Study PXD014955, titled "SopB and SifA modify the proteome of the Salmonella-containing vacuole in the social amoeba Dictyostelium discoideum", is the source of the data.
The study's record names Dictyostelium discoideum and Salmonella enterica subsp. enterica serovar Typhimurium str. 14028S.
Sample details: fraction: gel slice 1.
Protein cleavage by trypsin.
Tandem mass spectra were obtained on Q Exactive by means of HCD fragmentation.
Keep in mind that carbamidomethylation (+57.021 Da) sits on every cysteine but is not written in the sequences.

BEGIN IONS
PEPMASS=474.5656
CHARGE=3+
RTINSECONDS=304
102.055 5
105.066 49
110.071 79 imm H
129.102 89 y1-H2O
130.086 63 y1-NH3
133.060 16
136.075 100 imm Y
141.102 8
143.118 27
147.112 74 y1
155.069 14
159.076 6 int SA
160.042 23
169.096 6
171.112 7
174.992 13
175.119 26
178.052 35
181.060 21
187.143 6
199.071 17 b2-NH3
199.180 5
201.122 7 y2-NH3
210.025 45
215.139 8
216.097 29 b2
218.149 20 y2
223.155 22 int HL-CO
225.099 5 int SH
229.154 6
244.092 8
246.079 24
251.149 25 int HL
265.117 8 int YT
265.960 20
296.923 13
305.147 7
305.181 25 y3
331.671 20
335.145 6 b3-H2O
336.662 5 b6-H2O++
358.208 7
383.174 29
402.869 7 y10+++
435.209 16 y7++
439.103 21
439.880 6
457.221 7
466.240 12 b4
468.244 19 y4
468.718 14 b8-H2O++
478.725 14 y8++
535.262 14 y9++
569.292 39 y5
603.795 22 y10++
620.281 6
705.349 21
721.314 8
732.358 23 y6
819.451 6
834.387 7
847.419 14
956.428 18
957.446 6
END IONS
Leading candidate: SQHLSHYTYSAK - very strong
Bond coverage: 10 of 11; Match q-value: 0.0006; From protein: WD40 repeat-containing protein (DDB_G0293070, Q54CB5); Species: Dictyostelium discoideum; Precursor neutral mass: 1420.675 Da; Order not fixed by the main ion series: S1-Q2